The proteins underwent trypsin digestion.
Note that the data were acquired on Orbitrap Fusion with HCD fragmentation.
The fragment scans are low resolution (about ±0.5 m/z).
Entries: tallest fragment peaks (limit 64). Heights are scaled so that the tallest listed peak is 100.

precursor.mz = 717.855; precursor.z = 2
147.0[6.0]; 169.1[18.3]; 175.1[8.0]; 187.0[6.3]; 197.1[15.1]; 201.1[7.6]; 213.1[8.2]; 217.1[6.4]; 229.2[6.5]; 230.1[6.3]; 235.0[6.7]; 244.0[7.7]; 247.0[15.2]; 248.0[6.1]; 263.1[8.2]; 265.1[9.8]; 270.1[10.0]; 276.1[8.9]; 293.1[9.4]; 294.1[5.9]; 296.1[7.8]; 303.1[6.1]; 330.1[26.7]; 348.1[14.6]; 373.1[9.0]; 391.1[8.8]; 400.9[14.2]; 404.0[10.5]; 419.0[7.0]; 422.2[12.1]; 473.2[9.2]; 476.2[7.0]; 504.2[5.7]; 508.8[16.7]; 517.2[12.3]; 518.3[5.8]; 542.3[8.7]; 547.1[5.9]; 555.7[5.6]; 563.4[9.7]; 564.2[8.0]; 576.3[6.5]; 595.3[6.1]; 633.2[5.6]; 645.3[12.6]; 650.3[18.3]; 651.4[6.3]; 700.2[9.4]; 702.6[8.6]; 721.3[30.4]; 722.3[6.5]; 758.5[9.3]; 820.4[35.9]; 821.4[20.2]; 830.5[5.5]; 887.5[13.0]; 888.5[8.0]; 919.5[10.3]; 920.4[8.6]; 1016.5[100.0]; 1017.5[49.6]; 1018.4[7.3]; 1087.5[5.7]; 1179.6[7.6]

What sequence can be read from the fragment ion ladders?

Precursor: m/z 717.855; charge: 2+; neutral mass: 1433.695 Da.

The y series goes from the C-terminus, and its starting value is water plus a proton (19.018):
y1 175.1: +156.1 = R
y2 303.1: +128.0 = K/Q
y4 563.4: +260.3 = possibly E + M, or F + L/I, or L/I + M(+15.99), or P + Y
y5 650.3: +86.9 = S
y6 721.3: +71.0 = A
y7 820.4: +99.1 = V
y8 919.5: +99.1 = V
y9 1016.5: +97.0 = P
y10 1087.5: +71.0 = A
Between the last y ion and the whole peptide (MH+): 347.2 = a stretch of undetermined residues

Here is the b series, read from the N-terminus and starting from a proton (1.007):
b2 247.0: +246.0 = possibly D + M, or F + V, or M(+15.99) + V
b3 348.1: +101.1 = T
b4 419.0: +70.9 = A

From these steps alone: [246.0]TAPVVAS[260.3](K/Q)R.

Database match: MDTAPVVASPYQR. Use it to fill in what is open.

The gap of 246.0 is MD, calculated 246.067.
The gap of 260.3 is PY, calculated 260.116.
Its calculated mass is 1433.697 Da, and the precursor gives 1433.695.

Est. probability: 99%
Annotated peaks: 1016.5 -> y9, 1017.5 -> y9 13C, 820.4 -> y7, 721.3 -> y6, 330.1 -> b3-H2O, 821.4 -> y7 13C, 650.3 -> y5, 508.8 -> y9++, 247.0 -> b2, 348.1 -> b3, 919.5 -> y8, 563.4 -> y4, 391.1 -> a4, 175.1 -> y1, 419.0 -> b4, 229.2 -> b2-H2O, 722.3 -> y6 13C, 651.4 -> y5 13C, 303.1 -> y2, 1087.5 -> y10, 633.2 -> y5-NH3